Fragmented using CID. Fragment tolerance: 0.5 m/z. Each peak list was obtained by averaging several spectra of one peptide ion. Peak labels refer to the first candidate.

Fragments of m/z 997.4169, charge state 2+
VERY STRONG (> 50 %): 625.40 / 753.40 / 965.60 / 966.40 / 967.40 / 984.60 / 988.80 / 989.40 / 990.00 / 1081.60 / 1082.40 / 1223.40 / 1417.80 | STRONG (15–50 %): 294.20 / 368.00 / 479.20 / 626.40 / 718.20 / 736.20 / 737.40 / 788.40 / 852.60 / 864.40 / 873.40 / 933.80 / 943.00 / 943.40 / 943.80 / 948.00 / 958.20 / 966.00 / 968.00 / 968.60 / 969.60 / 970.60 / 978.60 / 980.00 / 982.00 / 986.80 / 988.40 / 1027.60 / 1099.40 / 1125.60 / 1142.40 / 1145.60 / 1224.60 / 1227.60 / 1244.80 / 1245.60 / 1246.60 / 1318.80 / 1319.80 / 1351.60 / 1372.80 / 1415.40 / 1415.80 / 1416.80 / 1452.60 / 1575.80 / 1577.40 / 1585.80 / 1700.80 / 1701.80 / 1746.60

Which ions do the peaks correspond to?
mz,ion
294.20,y2
625.40,y5
626.40,y5 M+1
753.40,y6
788.40,y13++
852.60,y7
864.40,y15-H2O++
873.40,y15++
988.80,precursor-H2O++
1027.60,b9
1081.60,y9
1125.60,b10-NH3
1142.40,b10
1227.60,y10-NH3
1244.80,y10
1351.60,b12-H2O
1415.80,y12
1416.80,y12 M+1
1452.60,b13-H2O
1575.80,y13
1585.80,b14
1700.80,b15
1701.80,b15 M+1

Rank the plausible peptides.
M(ox)TGLC(cam)GNYNDVQTDDFK - 99%

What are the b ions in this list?
b9, b10, b14 and b15.

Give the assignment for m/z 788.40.
The peak at m/z 788.40 belongs to y13++, i.e. the last 13 residues (CGNYNDVQTDDFK), charge 2+.